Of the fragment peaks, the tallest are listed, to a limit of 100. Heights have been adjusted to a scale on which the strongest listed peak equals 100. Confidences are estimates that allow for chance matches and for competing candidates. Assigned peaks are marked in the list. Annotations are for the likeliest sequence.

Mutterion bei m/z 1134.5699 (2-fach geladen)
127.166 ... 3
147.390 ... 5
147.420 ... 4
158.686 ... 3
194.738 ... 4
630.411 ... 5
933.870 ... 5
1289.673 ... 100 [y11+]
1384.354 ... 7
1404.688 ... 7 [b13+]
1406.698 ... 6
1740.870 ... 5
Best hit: SLISQYTADPTLNINPFSMR
Estimated confidence: 60%
Could also be: -
Neutral mass: 2267.125 Da

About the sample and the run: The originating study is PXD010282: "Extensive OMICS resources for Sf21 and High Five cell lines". The study covers Spodoptera frugiperda and Trichoplusia ni. The protease here was trypsin. Where isotope peaks gave a fragment's charge, it was converted to its singly charged m/z.